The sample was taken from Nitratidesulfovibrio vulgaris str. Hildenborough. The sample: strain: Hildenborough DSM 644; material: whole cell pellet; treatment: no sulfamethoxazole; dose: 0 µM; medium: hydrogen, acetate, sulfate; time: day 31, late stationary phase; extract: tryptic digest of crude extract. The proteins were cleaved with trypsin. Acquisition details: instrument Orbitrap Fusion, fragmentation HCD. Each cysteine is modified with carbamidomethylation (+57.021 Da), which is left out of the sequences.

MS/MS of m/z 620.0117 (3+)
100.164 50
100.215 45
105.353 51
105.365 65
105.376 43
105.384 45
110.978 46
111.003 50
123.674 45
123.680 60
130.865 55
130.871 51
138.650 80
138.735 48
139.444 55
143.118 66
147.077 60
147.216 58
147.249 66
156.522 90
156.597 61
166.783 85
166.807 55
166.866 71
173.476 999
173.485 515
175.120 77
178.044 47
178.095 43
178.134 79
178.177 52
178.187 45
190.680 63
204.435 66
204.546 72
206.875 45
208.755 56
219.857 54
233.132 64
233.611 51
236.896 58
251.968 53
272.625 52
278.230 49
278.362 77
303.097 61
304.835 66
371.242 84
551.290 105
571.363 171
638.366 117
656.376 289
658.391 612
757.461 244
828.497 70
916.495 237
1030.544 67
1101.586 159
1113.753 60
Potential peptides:
- RLIEGSPYNAVSTVPVR - 99%
Chemical formula: C82H136N24O25
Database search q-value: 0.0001
Source protein: CreA protein (creA, Q72EK5)
Position in protein: 124-140
Neutral mass: 1857.013 Da
Assignments:
175.120: y1
371.242: y3
571.363: y5
658.391: y6
757.461: y7
828.497: y8
656.376: b6
916.495: b8
1030.544: b9
1101.586: b10
551.290: b10 2+
638.366: b6-H2O